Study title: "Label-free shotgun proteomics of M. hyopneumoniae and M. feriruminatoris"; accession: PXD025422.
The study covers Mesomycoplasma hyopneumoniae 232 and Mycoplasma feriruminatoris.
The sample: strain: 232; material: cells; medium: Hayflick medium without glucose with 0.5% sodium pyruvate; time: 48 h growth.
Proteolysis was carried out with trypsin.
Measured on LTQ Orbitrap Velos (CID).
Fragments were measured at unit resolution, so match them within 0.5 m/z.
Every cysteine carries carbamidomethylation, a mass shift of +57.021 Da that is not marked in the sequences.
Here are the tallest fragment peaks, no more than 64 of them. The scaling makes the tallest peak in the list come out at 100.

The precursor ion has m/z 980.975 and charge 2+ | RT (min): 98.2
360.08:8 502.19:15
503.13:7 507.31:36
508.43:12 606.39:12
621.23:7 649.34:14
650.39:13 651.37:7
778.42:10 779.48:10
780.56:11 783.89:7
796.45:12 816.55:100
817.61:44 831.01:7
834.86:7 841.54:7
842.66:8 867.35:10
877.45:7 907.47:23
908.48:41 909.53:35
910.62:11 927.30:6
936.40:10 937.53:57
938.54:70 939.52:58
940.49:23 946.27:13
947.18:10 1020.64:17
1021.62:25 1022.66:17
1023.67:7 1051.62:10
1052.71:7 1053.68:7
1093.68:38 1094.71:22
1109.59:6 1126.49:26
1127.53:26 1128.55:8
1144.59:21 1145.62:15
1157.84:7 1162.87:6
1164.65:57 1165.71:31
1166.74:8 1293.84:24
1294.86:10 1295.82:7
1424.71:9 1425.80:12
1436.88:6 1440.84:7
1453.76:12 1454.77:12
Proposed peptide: EFQDFEANYPLVFNVK as its M+1 isotope
How sure: 0.90
Modified residues: none
Theoretical neutral mass: 1958.9414 Da
Protein: Uncharacterized protein (mhp617, Q5ZZU0)
Protein positions: 262-277
Stretches of unproven order: E1-F2, Q3-D4, N8-Y9, P10-L11, F13-K16
Marked peaks: b4-H2O = 502.19, y4 = 507.31, y4 13C = 508.43, y5 = 606.39, b5-H2O = 649.34, b6-H2O or y13^2 = 778.42, b6 = 796.45, y7 = 816.55, y7 13C = 817.61, y14^2 = 842.66, b7 = 867.35, y9 = 1093.68, y9 13C = 1094.71, b9-H2O = 1126.49, b9-NH3 = 1127.53, b9-NH3 13C = 1128.55, b9 = 1144.59, b9 13C = 1145.62, y10 = 1164.65, y10 13C = 1165.71, y11 = 1293.84, y11 13C = 1294.86, y12 = 1440.84, b12 = 1453.76, b12 13C = 1454.77